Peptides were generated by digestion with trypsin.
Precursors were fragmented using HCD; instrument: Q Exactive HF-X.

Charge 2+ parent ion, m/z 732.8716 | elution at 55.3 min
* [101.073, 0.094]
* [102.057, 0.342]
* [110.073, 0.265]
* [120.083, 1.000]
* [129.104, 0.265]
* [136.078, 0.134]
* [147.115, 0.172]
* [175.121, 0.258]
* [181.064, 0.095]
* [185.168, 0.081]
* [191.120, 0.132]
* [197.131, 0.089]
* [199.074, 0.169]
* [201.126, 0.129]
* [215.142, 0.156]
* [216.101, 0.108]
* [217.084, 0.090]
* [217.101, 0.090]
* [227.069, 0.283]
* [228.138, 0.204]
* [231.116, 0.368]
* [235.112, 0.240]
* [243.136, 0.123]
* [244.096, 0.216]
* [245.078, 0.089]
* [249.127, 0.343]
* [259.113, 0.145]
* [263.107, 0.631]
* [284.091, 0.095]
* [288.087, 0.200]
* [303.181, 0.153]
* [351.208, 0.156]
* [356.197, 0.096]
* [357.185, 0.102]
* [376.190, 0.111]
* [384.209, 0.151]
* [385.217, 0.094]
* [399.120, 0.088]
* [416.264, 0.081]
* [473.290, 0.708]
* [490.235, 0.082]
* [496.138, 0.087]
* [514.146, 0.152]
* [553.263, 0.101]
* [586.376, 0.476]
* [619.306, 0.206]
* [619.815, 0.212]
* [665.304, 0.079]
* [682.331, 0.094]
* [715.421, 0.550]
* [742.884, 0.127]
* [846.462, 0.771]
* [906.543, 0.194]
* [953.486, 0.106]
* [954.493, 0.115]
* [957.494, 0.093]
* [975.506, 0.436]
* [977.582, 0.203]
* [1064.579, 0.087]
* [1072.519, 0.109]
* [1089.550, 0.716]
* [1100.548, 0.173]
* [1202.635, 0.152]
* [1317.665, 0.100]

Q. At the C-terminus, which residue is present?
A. Arginine, symbol R.

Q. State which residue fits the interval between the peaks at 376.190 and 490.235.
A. Taking the difference yields 114.045, in agreement with asparagine (N), residue mass 114.043.

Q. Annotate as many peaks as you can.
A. 120.083: imm. F, 846.462: y7, 1089.550: y9, 473.290: y4, 263.107: b2, 715.421: y6, 586.376: y5, 975.506: y8, 102.057: imm. E, 175.121: y1, 235.112: a2, 244.096: int NE, 228.138: int IN, 215.142: int EI-CO, 303.181: y2, 1202.635: y10, 243.136: int EI, 376.190: b3, 1072.519: y9-NH3, 216.101: int NE-CO, 1317.665: y11, 101.073: imm. Q, 957.494: y8-H2O, 490.235: b4, 416.264: y3

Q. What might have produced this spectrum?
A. {"FDINEMEIGLQR": 0.99}

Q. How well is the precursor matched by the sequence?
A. The mass error is +14.2 ppm, as the calculated m/z is 732.8612.